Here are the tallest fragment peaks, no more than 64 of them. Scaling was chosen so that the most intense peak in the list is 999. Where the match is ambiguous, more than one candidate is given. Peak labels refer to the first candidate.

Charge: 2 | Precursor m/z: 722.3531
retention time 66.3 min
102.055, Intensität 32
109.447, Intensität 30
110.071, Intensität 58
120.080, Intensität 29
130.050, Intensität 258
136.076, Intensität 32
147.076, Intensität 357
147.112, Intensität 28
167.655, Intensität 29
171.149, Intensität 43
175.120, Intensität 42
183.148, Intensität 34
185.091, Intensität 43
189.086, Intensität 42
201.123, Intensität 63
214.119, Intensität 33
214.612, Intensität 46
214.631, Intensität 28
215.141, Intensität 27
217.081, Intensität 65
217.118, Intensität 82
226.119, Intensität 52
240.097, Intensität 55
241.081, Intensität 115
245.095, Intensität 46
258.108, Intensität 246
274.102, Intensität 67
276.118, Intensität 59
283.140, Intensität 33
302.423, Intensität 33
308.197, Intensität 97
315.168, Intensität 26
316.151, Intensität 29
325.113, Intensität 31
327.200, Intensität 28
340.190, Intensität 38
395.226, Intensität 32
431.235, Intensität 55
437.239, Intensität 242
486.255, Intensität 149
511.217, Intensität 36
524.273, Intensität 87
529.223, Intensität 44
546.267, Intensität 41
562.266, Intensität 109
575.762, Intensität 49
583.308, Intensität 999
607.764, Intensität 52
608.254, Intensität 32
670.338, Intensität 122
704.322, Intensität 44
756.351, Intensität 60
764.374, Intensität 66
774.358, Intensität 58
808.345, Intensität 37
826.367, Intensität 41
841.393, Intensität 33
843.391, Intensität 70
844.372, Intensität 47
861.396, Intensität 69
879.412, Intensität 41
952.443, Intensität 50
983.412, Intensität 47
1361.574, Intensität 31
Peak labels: [(147.076, "y1"), (276.118, "y2"), (486.255, "y4"), (583.308, "y5"), (670.338, "y6"), (217.081, "b2"), (274.102, "b3"), (774.358, "b8"), (861.396, "b9"), (130.050, "y1-NH3"), (258.108, "y2-H2O"), (529.223, "b6-H2O"), (756.351, "b8-H2O"), (843.391, "b9-H2O"), (844.372, "b9-NH3"), (189.086, "a2"), (185.091, "internal SP"), (201.123, "internal LS"), (214.119, "internal VN"), (308.197, "internal PPL"), (327.200, "internal VNL"), (395.226, "internal LSPP"), (437.239, "internal PPLE"), (102.055, "immonium E")]
Leading candidate: SEGSSVNLSPPLEQ (prob. 99%)
Chemical formula: C60H98N16O25; Theoretical neutral mass: 1442.6889 Da; Error: +1.9 ppm; Explained intensity: 64%; Cleavages seen: 7 of 13; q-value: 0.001; Source protein: Prothrombin (F2, P00734); Position in protein: 199-212; Specificity: one end was not made by the enzyme

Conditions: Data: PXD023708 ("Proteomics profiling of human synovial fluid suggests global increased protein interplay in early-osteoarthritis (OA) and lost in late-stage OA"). Sample from Homo sapiens. Experimental condition: material: synovial fluid; clinical group: knee osteoarthritis. The peptides come from proteins digested with trypsin. Spectra from Q Exactive HF-X, fragmentation method HCD.